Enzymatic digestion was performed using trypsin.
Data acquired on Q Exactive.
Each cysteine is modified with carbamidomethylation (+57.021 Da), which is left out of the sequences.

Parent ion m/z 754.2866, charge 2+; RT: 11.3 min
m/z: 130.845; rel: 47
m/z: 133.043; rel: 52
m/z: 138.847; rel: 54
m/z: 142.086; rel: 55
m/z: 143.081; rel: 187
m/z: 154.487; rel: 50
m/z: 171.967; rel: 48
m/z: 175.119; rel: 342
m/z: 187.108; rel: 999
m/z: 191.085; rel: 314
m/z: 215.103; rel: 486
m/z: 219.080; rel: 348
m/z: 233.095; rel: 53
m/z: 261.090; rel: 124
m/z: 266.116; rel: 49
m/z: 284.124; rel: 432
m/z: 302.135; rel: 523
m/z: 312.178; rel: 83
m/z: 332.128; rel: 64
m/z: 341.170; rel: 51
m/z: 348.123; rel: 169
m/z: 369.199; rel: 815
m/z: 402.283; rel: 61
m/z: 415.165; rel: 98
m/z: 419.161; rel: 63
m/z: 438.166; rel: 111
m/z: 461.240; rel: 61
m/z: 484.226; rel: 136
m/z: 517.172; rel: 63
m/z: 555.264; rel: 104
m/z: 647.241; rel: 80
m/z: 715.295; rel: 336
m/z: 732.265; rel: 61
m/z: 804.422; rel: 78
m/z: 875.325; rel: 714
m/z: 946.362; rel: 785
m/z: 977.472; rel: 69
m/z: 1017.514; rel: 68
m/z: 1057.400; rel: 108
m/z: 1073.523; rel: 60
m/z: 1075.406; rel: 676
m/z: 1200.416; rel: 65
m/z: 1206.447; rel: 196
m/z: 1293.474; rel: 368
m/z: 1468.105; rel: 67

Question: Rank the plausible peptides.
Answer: DVSMEACCADGHR
Chance of being right: 0.99

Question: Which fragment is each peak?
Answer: a2 = 187.108, y3 = 369.199, y8 = 946.362, y7 = 875.325, y9 = 1075.406, b3 = 302.135, b2 = 215.103, b3-H2O = 284.124, y11 = 1293.474, internal SM = 219.080, y1 = 175.119, y6 = 715.295, internal SM-CO = 191.085, y10 = 1206.447, internal SME = 348.123, y4 = 484.226, internal ME = 261.090, y7^2 = 438.166, y9-H2O = 1057.400, y5 = 555.264, b4-H2O = 415.165, y2 = 312.178, y11^2 = 647.241, internal MEA = 332.128, internal SMEA = 419.161, internal ME-CO = 233.095, imm C(cam) = 133.043